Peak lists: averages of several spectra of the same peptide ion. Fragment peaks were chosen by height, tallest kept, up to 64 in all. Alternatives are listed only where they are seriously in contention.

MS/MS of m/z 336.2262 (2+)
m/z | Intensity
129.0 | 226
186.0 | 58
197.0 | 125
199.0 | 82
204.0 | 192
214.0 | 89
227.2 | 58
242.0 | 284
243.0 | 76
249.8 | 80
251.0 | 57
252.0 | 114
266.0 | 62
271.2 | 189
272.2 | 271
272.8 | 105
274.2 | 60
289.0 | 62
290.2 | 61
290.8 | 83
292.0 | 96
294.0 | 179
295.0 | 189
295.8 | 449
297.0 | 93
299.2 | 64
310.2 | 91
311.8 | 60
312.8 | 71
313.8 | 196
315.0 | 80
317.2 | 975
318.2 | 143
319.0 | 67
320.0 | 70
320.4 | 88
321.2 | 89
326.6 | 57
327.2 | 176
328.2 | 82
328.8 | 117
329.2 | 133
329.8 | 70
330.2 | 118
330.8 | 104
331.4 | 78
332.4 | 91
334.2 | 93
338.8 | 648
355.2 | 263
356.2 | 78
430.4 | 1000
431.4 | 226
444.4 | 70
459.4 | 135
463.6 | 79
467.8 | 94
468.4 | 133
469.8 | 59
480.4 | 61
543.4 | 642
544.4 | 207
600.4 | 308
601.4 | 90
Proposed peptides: {"AGLIIGK": "98%"}
Modified residues: none; Calculated mass: 670.4378 Da; Bond coverage: 5 of 6
Fragment matches: 129.0 -> b2, 204.0 -> y2, 242.0 -> b3, 272.2 -> y5 2+, 299.2 -> y3-H2O, 317.2 -> y3, 355.2 -> b4, 356.2 -> b4 13C, 430.4 -> y4, 431.4 -> y4 13C, 468.4 -> b5, 543.4 -> y5, 544.4 -> y5 13C, 600.4 -> y6, 601.4 -> y6 13C

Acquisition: Sampled organism(s): Danio rerio. Peptide fragmentation: CID. Fragment masses are of low resolution, good to about 0.5 m/z.